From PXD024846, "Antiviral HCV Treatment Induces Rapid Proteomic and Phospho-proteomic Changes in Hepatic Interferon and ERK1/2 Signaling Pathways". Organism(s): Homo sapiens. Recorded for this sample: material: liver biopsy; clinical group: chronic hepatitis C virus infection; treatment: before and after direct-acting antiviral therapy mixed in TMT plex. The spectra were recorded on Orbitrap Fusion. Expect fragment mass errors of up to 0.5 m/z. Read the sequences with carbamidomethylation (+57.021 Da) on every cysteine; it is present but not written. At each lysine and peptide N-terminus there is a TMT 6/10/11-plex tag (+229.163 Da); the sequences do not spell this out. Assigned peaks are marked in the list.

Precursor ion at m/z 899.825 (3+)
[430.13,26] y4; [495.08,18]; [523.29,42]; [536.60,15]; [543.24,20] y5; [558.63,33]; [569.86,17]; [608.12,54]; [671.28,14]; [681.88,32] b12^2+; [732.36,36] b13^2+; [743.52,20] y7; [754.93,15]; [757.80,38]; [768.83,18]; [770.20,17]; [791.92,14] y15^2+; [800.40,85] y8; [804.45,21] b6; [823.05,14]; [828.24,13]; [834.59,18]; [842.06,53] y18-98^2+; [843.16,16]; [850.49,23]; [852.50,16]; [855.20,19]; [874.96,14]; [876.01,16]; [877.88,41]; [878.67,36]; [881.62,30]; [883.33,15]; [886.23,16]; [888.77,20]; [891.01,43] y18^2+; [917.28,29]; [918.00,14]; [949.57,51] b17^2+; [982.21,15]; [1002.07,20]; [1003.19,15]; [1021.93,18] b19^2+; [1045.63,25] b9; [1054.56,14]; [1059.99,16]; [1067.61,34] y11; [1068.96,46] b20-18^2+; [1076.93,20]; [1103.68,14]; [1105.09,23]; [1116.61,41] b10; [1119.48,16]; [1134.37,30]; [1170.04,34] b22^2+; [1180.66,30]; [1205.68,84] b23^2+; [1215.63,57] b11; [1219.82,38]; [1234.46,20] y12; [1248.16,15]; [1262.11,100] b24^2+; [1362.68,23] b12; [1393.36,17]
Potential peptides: {"GM[Oxidation]LTGVIAGAVFTS[Phospho]PAVGSILAAIR": 0.98}
Modifications: oxidation on M2 and phosphorylation on S14; Molecular formula: C115[13C]4H203N29[15N]O36PS; Monoisotopic mass: 2696.4539 Da; Matched intensity: 49%; From protein: Triokinase/FMN cyclase (TKFC, Q3LXA3); Position in protein: 70-94; Taxon: Homo sapiens